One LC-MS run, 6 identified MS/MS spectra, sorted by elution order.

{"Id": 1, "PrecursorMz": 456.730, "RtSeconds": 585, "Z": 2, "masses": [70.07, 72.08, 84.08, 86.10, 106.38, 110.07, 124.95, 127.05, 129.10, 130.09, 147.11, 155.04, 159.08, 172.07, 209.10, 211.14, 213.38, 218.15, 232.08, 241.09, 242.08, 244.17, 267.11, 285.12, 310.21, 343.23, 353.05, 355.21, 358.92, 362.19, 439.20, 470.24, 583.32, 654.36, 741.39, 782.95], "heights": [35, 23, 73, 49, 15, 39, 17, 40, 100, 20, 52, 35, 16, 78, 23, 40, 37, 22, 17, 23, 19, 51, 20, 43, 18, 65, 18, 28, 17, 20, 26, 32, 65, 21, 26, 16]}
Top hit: GNSALDHAK (confident, 99%)
Order not fixed by the main ion series: G1-N2
Explained peaks: 147.11 y1 | 218.15 y2 | 355.21 y3 | 470.24 y4 | 583.32 y5 | 654.36 y6 | 741.39 y7 | 172.07 b2 | 129.10 y1-H2O | 130.09 y1-NH3 | 362.19 y7-H2O^2+ | 155.04 b2-NH3 | 241.09 b3-H2O | 242.08 b3-NH3 | 159.08 internal-SA | 209.10 internal-HA | 84.08 imm K-NH3 | 86.10 imm L/I | 110.07 imm H

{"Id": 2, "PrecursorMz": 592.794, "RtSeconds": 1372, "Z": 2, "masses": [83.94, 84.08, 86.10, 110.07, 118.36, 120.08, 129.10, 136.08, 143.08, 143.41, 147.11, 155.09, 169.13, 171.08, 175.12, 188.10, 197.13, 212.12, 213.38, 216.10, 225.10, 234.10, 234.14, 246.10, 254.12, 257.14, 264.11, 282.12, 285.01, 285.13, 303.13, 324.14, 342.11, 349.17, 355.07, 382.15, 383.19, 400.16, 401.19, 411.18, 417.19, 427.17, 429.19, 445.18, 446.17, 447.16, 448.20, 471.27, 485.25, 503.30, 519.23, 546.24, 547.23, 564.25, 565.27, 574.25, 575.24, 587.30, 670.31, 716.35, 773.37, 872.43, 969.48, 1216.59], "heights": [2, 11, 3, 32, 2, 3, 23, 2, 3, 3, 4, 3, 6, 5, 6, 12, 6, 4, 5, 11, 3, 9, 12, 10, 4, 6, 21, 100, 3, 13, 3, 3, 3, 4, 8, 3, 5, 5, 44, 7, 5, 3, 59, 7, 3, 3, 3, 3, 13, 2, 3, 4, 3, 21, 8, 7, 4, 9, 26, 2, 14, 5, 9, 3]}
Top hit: NTPVGEPVDEK (probable, 90%)
Order not fixed by the main ion series: N1-T2, P7-E10
Explained peaks: 147.11 y1 | 587.30 y5 | 716.35 y6 | 773.37 y7 | 872.43 y8 | 969.48 y9 | 485.25 y9^2+ | 216.10 b2 | 129.10 y1-H2O | 188.10 a2 | 84.08 imm K-NH3

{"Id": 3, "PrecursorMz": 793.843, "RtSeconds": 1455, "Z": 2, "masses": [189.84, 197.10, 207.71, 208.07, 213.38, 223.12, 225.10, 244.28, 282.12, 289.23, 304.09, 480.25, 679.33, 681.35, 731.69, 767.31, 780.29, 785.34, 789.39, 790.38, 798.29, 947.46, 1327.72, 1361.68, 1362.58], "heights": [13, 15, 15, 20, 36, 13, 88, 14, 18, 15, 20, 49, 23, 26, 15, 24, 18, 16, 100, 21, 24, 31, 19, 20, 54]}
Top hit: SHGNDEGTPPDGFTR (probable, 90%)
Order not fixed by the main ion series: S1-H2, N4-E6, G7-T8, P9-D11, G12-R15
Explained peaks: 480.25 y4 | 789.39 y7 | 947.46 y9 | 1362.58 y13 | 225.10 b2 | 282.12 b3 | 798.29 b8 | 780.29 b8-H2O | 197.10 a2 | 785.34 p-NH3^2+

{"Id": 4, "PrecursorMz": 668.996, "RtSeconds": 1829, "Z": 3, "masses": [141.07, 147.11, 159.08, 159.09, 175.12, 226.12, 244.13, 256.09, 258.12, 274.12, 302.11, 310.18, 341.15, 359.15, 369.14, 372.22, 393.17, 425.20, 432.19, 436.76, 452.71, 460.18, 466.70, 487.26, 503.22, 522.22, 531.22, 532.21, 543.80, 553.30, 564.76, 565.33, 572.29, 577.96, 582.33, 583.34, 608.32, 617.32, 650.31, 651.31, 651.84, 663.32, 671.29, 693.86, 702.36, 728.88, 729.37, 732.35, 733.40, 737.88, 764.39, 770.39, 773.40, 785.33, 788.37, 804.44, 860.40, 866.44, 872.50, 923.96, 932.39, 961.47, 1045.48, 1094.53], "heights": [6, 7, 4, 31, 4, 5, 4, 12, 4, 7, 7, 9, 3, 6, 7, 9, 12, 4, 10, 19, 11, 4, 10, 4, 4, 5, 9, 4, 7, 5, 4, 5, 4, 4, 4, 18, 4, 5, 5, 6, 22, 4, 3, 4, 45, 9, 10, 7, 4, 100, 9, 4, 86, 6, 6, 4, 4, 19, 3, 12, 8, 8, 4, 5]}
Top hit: GTDWAATSEVDKTRPGGTR (confident, 99%)
Order not fixed by the main ion series: G1-T2, V10-D11, K12-R14, P15-T18
Explained peaks: 175.12 y1 | 487.26 y5 | 872.50 y8 | 436.76 y8^2+ | 543.80 y10^2+ | 608.32 y11^2+ | 651.84 y12^2+ | 702.36 y13^2+ | 737.88 y14^2+ | 773.40 y15^2+ | 866.44 y16^2+ | 577.96 y16^3+ | 923.96 y17^2+ | 159.08 b2 | 460.18 b4 | 531.22 b5 | 728.88 y14-H2O^2+ | 729.37 y14-NH3^2+ | 764.39 y15-H2O^2+ | 141.07 b2-H2O | 256.09 b3-H2O | 432.19 a4 | 503.22 a5 | 663.32 p-NH3^3+ | 244.13 internal-DK | 258.12 internal-WA | 274.12 internal-DW-CO | 302.11 internal-DW | 159.09 imm W

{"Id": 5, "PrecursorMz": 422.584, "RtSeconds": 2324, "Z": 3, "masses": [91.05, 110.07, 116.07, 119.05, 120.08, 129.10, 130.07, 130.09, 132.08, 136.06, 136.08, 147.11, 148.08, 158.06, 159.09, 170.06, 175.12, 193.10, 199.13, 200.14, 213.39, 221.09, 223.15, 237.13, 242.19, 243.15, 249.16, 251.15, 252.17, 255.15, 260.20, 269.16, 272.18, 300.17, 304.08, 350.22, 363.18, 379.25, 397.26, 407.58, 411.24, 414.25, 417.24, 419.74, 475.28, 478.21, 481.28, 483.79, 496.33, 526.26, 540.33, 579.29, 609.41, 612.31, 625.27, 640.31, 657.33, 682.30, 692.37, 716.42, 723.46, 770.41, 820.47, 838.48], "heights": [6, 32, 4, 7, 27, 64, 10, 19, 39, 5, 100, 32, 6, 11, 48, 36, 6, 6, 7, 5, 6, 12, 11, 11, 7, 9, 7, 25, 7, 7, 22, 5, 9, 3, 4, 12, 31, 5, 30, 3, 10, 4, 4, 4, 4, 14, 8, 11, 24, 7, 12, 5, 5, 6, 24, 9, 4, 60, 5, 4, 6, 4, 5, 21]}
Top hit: WLKDNLVHLK (confident, 99%)
Order not fixed by the main ion series: none
Explained peaks: 147.11 y1 | 260.20 y2 | 397.26 y3 | 199.13 y3^2+ | 496.33 y4 | 609.41 y5 | 723.46 y6 | 838.48 y7 | 419.74 y7^2+ | 483.79 y8^2+ | 540.33 y9^2+ | 300.17 b2 | 657.33 b5 | 770.41 b6 | 129.10 y1-H2O | 130.09 y1-NH3 | 242.19 y2-H2O | 379.25 y3-H2O | 820.47 y7-H2O | 475.28 y8-NH3^2+ | 411.24 b3-NH3 | 526.26 b4-NH3 | 640.31 b5-NH3 | 272.18 a2 | 350.22 internal-LVH | 110.07 imm H | 159.09 imm W

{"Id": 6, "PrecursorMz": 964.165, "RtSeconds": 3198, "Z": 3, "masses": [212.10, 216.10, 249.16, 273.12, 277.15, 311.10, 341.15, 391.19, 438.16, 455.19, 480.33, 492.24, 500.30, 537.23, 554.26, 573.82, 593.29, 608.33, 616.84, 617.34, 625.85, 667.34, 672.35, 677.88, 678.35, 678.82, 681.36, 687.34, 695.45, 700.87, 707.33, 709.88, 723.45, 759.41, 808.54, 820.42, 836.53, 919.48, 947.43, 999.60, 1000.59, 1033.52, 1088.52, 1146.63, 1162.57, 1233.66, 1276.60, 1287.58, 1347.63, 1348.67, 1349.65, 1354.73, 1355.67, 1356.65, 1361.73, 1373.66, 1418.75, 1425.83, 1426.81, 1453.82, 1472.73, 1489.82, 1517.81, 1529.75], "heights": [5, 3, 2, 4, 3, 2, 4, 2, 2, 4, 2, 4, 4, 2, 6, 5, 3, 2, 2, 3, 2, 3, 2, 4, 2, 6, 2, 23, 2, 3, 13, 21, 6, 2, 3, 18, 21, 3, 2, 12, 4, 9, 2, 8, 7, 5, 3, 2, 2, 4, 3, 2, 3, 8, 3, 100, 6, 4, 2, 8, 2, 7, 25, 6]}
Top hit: RPLLGSVIYM[Oxidation]SQGVPNENVINTTSER (confident, 99%)
Order not fixed by the main ion series: R1-L4, G5-V7, S24-R26
Explained peaks: 391.19 y3 | 492.24 y4 | 593.29 y5 | 707.33 y6 | 820.42 y7 | 919.48 y8 | 1033.52 y9 | 1162.57 y10 | 1276.60 y11 | 1373.66 y12 | 687.34 y12^2+ | 1472.73 y13 | 1529.75 y14 | 480.33 b4 | 723.45 b7 | 836.53 b8 | 999.60 b9 | 500.30 b9^2+ | 1146.63 b10 | 573.82 b10^2+ | 1233.66 b11 | 617.34 b11^2+ | 1361.73 b12 | 681.36 b12^2+ | 1418.75 b13 | 709.88 b13^2+ | 1517.81 b14 | 759.41 b14^2+ | 1356.65 y12-NH3 | 678.82 y12-NH3^2+ | 608.33 b11-H2O^2+ | 672.35 b12-H2O^2+ | 700.87 b13-H2O^2+ | 1453.82 b14-CH4SO | 695.45 a7 | 808.54 a8 | 1489.82 a14 | 212.10 internal-PN | 216.10 internal-SQ | 249.16 internal-IY-CO | 273.12 internal-SQG | 277.15 internal-IY | 311.10 internal-YM[Oxidation] | 341.15 internal-PNE | 455.19 internal-PNEN | 554.26 internal-PNENV | 667.34 internal-PNENVI

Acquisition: organism=Maribacter sp. MAR_2009_72. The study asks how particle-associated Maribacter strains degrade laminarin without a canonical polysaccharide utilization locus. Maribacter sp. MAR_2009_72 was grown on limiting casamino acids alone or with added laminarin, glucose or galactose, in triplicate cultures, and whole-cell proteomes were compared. Conditions of this sample: strain: MAR_2009_72 (DSM 29384); material: cells; medium: HaHa_100V with 0.3 g/L casamino acids; treatment: galactose; dose: 2 g/L; time: harvest at OD600 0.25. The proteins underwent trypsin digestion. Fragment spectra were generated by HCD and measured on Q Exactive HF.